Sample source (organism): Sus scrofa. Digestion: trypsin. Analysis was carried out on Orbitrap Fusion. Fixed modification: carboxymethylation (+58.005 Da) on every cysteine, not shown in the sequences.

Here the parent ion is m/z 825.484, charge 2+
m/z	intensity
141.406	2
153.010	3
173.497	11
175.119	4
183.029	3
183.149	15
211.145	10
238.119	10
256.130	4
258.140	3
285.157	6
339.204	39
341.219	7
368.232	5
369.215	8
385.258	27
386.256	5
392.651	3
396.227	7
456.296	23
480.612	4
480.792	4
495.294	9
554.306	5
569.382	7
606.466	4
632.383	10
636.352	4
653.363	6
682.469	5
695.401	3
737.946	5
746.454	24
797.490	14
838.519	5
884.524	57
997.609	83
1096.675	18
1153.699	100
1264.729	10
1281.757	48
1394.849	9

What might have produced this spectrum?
{"ASPLQGVLSS(+27.99)LLAPLR": "90%"}

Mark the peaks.
175.119 is y1, 183.149 is PL-28 internal, 211.145 is PL internal, 238.119 is b3-18, 256.130 is b3, 285.157 is QGV internal, 339.204 is PLQ internal, 341.219 is a4, 368.232 is y3-17, 369.215 is b4, 385.258 is y3, 396.227 is PLQG internal, 456.296 is y4, 495.294 is PLQGV internal, 569.382 is y5, 632.383 is y12-18^2, 653.363 is b7, 682.469 is y6, 737.946 is y14-17^2, 746.454 is y14^2, 797.490 is y7, 884.524 is y8, 997.609 is y9, 1096.675 is y10, 1153.699 is y11, 1264.729 is y12-17, 1281.757 is y12, 1394.849 is y13

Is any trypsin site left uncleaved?
There are none.

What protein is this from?
Collagen alpha-3(VI) chain (COL6A3, A0A8D0XST9), residues 609 to 624; number of other genes with the same peptide: 97.